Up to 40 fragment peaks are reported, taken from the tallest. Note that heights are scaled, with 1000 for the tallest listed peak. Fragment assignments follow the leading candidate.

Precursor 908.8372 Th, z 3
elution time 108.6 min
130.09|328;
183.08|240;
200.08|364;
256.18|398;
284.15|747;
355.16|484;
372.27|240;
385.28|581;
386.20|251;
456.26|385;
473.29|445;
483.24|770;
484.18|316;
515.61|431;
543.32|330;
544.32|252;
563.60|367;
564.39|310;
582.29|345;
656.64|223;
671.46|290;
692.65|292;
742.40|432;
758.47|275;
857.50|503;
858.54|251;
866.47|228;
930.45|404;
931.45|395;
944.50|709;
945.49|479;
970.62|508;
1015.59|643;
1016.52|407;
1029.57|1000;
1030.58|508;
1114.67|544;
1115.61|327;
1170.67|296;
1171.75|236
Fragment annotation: 473.29 y5 | 758.47 y8 | 944.50 y10 | 1015.59 y11 | 1114.67 y12 | 671.46 y14^2 | 930.45 b9 | 1029.57 b10 | 692.65 b13^2 | 945.49 y10 13C | 1016.52 y11 13C | 1030.58 b10 13C | 1115.61 y12 13C
Sequence: YPVALTVADVPWAQVVAGEATLGAVVK
Certainty: 90%
Not ruled out: none found
Mods: none; Formula: C127H202N30O36; Precursor mass error: -0.0 ppm; Share of listed intensity explained: 38%; Cleavages seen: 8 of 26; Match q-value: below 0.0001; Neutral mass: 2723.490 Da

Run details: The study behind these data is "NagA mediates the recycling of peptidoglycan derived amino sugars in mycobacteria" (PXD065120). The sample was sourced from Mycolicibacterium smegmatis. Conditions of this sample: material: whole cells; medium: Middlebrook 7H9; time: mid-exponential phase (OD600 0.8); genotype: nagA deletion mutant. Proteolytic enzyme: trypsin. The spectra were recorded on Orbitrap Fusion. Fragment tolerance: 0.5 m/z.